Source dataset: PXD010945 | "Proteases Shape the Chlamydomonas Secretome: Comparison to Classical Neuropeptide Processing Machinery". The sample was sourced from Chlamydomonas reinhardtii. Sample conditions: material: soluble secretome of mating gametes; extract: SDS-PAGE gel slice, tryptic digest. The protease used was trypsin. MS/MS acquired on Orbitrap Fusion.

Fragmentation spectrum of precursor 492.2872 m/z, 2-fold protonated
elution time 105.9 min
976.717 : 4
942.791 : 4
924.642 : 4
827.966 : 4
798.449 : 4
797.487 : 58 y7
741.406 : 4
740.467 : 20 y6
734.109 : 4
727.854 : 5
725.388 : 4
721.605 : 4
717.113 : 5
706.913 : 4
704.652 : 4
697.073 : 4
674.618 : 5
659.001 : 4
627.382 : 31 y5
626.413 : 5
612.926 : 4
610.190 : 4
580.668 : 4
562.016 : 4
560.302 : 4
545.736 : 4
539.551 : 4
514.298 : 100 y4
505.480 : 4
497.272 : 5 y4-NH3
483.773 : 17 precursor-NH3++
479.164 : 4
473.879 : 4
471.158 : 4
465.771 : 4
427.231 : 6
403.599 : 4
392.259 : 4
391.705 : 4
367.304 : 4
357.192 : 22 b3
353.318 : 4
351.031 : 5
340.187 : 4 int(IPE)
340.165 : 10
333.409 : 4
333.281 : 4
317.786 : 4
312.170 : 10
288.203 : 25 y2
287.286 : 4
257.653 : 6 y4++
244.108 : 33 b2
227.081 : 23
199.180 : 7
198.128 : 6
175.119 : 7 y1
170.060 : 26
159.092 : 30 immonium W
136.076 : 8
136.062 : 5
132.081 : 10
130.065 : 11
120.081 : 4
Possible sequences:
  WGLIPELR, 99%
Modified residues: none
Molecular formula: C47H74N12O11
Precursor error: -0.2 ppm
Matched intensity: 55%
Bonds covered: 6 of 7
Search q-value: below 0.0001
Protein: glutaminase (CHLRE_03g167051v5, A0A2K3DWS8)
Position in protein: 70-77
Neutral mass: 982.560 Da
Residues whose order the peaks leave open: P5-E6